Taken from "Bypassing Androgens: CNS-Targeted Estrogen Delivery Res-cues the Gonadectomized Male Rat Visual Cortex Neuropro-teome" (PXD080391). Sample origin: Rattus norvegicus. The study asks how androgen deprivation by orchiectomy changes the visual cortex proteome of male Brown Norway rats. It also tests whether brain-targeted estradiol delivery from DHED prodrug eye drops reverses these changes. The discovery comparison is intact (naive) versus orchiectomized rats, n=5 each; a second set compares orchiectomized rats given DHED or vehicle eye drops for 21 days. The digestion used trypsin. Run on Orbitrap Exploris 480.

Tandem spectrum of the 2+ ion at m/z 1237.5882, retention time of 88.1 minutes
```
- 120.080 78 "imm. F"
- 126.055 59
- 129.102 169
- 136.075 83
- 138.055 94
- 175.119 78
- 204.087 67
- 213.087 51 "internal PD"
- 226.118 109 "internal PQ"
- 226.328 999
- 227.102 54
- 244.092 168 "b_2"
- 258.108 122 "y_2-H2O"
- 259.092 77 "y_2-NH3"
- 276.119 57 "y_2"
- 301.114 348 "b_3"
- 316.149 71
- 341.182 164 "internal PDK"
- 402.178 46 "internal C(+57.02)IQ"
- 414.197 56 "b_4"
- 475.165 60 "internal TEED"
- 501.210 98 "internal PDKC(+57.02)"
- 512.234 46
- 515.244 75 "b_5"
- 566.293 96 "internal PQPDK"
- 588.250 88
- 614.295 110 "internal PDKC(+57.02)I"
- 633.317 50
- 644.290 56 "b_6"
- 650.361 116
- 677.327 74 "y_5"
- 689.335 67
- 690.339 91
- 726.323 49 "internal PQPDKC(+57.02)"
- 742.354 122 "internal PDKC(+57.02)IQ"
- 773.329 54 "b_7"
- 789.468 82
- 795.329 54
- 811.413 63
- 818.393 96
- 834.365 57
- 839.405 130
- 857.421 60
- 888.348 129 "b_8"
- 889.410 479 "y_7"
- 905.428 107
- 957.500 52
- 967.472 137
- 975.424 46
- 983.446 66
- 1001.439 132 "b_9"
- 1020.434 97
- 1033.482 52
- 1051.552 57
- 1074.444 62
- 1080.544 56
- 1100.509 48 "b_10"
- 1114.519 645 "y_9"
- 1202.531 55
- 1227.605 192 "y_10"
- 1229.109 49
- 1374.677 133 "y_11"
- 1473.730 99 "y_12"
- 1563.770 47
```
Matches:
1. DQGLTEEDIVFLPQPDKC(+57.02)IQE (99%)
PTMs: carbamidomethylation on C18 | Calculated mass: 2473.1683 Da | Precursor mass error: -2.6 ppm | Intensity explained: 52% | Cleavages seen: 14 of 20 | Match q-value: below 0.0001 | From protein: Prostaglandin-H2 D-isomerase (Ptgds, P22057) | Position in protein: 169-189 | Observed mass: 2473.162 Da